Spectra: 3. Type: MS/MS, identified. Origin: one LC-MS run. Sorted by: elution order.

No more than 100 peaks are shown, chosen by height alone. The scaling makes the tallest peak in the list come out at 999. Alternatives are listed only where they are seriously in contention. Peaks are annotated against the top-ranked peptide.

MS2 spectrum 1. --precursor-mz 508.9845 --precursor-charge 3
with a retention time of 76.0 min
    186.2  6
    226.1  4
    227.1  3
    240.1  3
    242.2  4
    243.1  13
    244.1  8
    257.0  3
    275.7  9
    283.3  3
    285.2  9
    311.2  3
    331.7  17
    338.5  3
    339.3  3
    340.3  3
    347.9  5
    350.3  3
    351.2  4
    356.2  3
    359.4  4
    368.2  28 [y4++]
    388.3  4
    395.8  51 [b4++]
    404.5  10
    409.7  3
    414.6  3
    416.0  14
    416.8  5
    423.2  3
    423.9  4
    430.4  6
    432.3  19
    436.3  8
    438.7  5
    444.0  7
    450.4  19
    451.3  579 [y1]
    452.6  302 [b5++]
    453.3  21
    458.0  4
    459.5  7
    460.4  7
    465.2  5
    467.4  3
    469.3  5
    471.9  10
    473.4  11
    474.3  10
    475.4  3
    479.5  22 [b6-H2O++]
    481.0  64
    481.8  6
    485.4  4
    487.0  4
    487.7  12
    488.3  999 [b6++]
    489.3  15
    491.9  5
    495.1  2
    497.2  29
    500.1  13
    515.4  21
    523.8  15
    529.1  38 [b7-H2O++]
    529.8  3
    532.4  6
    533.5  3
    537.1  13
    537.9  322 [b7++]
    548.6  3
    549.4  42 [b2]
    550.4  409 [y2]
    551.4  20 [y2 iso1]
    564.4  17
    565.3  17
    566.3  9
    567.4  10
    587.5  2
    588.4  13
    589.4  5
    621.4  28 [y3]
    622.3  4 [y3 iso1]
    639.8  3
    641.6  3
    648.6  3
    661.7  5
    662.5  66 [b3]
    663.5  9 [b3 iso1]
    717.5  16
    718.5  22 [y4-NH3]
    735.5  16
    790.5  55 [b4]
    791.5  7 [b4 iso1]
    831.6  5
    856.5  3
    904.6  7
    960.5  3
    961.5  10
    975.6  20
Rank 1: [TMTpro]-MLLQNAVK[TMTpro] (99%)
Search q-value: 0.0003
Stretches of unproven order: M1-L2

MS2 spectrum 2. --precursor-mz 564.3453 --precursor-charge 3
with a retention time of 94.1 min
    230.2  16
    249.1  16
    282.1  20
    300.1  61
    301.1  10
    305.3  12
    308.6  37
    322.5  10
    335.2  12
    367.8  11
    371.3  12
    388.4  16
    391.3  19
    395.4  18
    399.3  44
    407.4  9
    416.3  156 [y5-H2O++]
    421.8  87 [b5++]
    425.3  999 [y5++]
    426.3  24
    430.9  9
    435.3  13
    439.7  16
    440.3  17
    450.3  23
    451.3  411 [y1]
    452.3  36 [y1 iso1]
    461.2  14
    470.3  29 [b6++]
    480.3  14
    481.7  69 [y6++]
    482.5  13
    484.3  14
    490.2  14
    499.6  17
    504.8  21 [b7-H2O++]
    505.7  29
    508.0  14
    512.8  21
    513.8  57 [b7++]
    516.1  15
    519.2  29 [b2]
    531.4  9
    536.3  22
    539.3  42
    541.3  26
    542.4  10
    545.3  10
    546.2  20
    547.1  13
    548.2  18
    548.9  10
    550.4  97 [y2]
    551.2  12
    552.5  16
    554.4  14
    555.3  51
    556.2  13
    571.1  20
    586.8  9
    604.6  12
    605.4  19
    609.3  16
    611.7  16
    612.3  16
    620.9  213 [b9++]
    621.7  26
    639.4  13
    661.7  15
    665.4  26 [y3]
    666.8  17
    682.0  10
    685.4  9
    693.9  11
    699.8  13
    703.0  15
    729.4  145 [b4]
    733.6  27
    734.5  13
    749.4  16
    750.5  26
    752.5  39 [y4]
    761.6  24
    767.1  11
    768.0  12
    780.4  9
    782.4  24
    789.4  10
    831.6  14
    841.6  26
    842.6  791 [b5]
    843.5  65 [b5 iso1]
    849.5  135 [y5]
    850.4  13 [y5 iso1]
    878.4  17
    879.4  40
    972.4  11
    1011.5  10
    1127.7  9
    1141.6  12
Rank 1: [TMTpro]-DVPLLPSDVK[TMTpro] (99%)
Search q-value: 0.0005
Stretches of unproven order: D1-V2, P3-L4

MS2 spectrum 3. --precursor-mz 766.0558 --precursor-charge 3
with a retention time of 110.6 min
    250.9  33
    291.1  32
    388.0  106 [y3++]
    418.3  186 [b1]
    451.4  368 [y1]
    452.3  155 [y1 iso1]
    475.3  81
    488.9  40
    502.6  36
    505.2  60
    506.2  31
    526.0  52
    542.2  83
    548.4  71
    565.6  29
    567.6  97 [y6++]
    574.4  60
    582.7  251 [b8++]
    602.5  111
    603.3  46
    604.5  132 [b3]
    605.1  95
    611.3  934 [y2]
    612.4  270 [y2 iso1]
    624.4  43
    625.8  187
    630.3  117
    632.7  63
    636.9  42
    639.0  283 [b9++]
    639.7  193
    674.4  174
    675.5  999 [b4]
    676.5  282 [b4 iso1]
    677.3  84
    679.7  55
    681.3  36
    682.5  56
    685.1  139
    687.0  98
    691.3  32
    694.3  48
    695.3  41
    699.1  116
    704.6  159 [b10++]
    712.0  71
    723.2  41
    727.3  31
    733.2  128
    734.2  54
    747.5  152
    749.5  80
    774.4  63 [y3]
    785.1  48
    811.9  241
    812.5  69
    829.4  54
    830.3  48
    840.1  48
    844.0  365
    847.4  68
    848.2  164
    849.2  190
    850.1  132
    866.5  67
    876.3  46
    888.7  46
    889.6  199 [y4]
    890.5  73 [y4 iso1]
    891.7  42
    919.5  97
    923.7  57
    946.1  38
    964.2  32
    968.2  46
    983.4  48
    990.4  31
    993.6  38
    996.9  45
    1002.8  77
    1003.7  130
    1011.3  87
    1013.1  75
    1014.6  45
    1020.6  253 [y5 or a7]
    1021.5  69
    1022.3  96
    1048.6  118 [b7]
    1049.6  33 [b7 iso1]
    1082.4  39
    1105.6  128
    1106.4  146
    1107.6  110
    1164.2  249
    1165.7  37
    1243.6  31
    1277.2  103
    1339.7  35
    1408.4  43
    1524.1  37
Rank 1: [TMTpro]-LSVAPEM[Oxidation]DIMDYC[Carbamidomethyl]K[TMTpro] (98%)
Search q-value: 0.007
Stretches of unproven order: S2-V3, P5-M7

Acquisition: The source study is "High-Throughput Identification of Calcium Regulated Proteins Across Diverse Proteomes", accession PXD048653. The sample under study is from Homo sapiens. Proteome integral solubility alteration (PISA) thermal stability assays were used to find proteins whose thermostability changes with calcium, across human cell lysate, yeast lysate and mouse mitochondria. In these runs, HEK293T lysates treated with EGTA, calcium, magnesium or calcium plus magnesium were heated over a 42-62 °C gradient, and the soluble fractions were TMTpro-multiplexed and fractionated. The sample: strain: HEK293T; material: cell lysate, soluble fraction after heating; treatment: thermal gradient 42-62 °C (PISA); fraction: 3. Proteins were subjected to digestion with trypsin. Tandem mass spectra were obtained on Orbitrap Eclipse by means of CID fragmentation. Low-resolution MS/MS; allow 0.5 m/z on fragment masses.